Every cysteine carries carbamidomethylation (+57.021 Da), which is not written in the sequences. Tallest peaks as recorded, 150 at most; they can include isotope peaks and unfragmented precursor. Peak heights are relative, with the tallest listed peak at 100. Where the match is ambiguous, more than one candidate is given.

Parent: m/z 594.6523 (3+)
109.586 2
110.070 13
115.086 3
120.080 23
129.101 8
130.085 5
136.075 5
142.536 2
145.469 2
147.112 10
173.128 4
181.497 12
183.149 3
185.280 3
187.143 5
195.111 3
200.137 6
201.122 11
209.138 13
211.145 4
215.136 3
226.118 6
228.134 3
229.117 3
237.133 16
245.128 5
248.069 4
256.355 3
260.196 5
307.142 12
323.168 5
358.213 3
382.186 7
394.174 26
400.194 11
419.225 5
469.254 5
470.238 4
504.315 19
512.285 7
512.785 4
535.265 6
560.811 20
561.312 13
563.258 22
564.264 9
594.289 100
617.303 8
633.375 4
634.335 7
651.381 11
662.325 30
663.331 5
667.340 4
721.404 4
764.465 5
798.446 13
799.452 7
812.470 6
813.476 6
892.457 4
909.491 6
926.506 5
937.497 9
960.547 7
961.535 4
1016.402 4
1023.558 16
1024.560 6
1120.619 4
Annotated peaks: 147.112 [y1], 260.196 [y2], 504.315 [y4], 651.381 [y5], 798.446 [y6], 926.506 [y7], 1023.558 [y8], 512.285 [y8²⁺], 1120.619 [y9], 560.811 [y9²⁺], 237.133 [b2], 400.194 [b3], 563.258 [b4], 662.325 [b5], 129.101 [y1-H2O], 130.085 [y1-NH3], 909.491 [y7-NH3], 382.186 [b3-H2O], 209.138 [a2], 535.265 [a4], 634.335 [a5], 195.111 [PP internal], 226.118 [PQ internal], 245.128 [FP internal], 323.168 [PPQ internal], 358.213 [PFL internal], 470.238 [PPQF internal], 617.303 [PPQFF internal], 110.070 [imm H], 120.080 [imm F], 136.075 [imm Y], 512.785 [y8²⁺ iso1], 561.312 [y9²⁺ iso1], 564.264 [b4 iso1], 663.331 [b5 iso1], 799.452 [y6 iso1], 1024.560 [y8 iso1]
Leading candidate: HVYYVPPQFFPFLK (firm)
Molecular formula: C93H124N18O18; Monoisotopic mass: 1780.9341 Da; Precursor error: +0.5 ppm; Explained intensity: 56%; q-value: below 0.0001; Protein: Transmembrane protein (TGME49_229920, A0A125YS26); Location: 161-174; Protein's organism: Toxoplasma gondii; Order not fixed by the main ion series: H1-V2, P11-F12

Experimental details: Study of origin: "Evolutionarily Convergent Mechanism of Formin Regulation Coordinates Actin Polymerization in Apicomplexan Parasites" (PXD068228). Species of origin: Toxoplasma gondii ME49. Conditions of this sample: strain: ME49; extract: in-gel tryptic digest. Proteins were subjected to digestion with trypsin. Instrument for these spectra: Orbitrap Eclipse.